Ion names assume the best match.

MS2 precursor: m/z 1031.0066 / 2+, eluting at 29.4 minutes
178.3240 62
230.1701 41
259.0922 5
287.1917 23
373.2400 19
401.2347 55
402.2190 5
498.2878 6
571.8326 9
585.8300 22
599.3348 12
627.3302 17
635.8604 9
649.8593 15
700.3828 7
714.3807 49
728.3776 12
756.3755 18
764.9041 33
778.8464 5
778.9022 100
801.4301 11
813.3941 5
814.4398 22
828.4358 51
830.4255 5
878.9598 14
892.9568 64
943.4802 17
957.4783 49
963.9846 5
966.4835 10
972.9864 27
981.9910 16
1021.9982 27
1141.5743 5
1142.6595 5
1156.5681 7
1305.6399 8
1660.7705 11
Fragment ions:
y9 1305.6399
y12 1660.7705
b1 287.1917
b2 401.2347
b3 498.2878
b4 627.3302
b5 756.3755
b6 813.3941
b7^2 585.8300
b8^2 649.8593
b9^2 714.3807
b10^2 778.9022
b11^2 828.4358
b12^2 892.9568
b13^2 957.4783
y2-H2O 259.0922
a2 373.2400
a4 599.3348
a5 728.3776
parent-H2O^2 1021.9982
cleaved tag 230.1701
Possible identities:
- [TMT6plex]-GNPQ[Deamidated]EGK[TMT6plex]QEEVEEE (99%)
PTMs: a TMT 6/10/11-plex tag on the N-terminus, deamidation on Q4 and a TMT 6/10/11-plex tag on K7 | Calculated monoisotopic mass: 2059.9952 Da | Explained intensity: 69% | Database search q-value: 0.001 | Protein match: Choline transporter-like protein (Slc44a2, A0A1L1SU40) | Precursor neutral mass: 2059.999 Da | Order not fixed by the main ion series: none

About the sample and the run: The sample derives from Mus musculus. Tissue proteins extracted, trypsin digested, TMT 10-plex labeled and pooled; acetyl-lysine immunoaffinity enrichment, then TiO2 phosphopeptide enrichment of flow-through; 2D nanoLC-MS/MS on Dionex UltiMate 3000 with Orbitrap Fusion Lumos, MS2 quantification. Proteins were digested with trypsin. The measurements were made on Orbitrap Fusion Lumos.